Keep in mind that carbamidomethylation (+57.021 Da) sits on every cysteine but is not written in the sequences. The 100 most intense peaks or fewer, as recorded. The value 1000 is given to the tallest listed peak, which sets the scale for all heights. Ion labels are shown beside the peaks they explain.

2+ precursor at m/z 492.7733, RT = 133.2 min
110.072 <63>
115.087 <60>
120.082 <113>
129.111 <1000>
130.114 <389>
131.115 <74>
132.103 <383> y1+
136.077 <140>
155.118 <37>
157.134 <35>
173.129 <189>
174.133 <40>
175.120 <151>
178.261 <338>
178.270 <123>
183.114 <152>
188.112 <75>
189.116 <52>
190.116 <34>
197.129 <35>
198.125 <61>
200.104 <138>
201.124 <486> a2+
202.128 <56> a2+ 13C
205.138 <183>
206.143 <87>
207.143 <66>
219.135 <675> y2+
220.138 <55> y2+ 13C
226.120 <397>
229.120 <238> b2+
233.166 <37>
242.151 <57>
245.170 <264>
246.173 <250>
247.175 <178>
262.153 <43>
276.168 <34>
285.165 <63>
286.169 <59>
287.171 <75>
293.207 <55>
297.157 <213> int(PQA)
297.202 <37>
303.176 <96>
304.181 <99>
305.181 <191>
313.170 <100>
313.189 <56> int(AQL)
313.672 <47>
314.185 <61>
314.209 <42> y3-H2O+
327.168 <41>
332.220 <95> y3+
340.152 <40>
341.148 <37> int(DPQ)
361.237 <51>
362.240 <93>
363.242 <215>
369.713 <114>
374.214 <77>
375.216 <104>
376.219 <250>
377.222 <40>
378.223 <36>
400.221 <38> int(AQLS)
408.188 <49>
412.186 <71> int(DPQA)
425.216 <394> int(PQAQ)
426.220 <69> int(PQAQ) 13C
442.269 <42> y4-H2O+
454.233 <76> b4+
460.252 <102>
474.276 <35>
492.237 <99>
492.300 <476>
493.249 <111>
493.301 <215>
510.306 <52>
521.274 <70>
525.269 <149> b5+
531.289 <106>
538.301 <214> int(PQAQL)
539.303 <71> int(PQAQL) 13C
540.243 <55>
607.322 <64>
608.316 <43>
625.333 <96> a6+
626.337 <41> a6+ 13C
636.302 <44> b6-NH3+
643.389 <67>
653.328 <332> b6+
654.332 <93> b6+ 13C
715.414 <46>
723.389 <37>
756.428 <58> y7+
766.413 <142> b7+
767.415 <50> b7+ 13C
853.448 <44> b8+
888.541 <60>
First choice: LDPQAQLSL
Confidence in the match: 99%
Elemental formula: C43H73N11O15 | Calculated mass: 983.5288 Da | Matched intensity: 34% | Backbone bonds with an ion: 6 of 8 | Protein: Hypothetical conserved protein (RHE_PA00136, Q2K2M2) | Species: Rhizobium etli | Neutral mass: 983.532 Da | Stretches of unproven order: L1-D2, P3-Q4

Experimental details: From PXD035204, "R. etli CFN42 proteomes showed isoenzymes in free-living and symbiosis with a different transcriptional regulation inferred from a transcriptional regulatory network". The biological source of the sample is Rhizobium etli CFN 42. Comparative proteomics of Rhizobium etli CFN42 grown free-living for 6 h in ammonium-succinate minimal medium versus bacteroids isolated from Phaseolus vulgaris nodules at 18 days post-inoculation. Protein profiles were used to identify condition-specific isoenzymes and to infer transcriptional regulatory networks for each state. Experimental condition: strain: CFN42; material: bacteroids from root nodules; setting: symbiosis with Phaseolus vulgaris; time: 18 days post-inoculation. The peptides result from digestion with trypsin. Instrument used: LTQ. Fragmentation used: HCD.